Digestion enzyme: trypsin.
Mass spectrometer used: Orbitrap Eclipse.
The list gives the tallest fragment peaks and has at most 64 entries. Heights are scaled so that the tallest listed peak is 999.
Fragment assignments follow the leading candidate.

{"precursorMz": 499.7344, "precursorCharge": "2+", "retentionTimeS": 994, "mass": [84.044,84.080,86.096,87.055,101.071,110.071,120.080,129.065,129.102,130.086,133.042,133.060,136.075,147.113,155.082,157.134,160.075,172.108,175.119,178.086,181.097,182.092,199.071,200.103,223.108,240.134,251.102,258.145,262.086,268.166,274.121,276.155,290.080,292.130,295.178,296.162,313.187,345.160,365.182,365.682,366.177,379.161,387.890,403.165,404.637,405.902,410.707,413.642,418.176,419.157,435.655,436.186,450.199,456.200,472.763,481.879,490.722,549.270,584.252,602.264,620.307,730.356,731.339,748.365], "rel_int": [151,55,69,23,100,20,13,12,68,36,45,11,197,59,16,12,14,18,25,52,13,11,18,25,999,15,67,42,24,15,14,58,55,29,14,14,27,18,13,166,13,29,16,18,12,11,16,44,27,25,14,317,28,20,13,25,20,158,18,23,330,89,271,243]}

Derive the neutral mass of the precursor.
Take the m/z, subtract 1.00728, multiply what remains by 2, and you get 997.454 Da.

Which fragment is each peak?
Imm-E-H2O 84.044
Imm-K-NH3 84.080
Imm-L/I 86.096
Imm-Q 101.071
y_1-H2O 129.102
y_1-NH3 130.086
Imm-C(cam) 133.042
Imm-Y 136.075
y_1 147.113
int(QA-CO) 172.108
int(QA) 200.103
a_2 223.108
b_2 251.102
y_2-H2O 258.145
int(C[+57.0215]E-CO) 262.086
int(IC[+57.0215]) 274.121
y_2 276.155
int(C[+57.0215]E) 290.080
int(YQ) 292.130
int(QAI) 313.187
int(AIC[+57.0215]) 345.160
y_6-H2O++ 365.682
y_6-NH3++ 366.177
b_3 379.161
int(IC[+57.0215]E) 403.165
y_3-H2O 418.176
y_3-NH3 419.157
y_3 436.186
b_4 450.199
y_4 549.270
y_5 620.307
y_6-H2O 730.356
y_6-NH3 731.339
y_6 748.365

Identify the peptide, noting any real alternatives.
SYQAIC[+57.0215]EK
Certainty: firm

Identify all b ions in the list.
b2, b3 and b4.

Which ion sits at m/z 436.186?
The ion observed at m/z 436.186 is y_3. It represents the last 3 residues (CEK), charge 1+.

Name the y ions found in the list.
y1, y2, y3, y4, y5 and y6.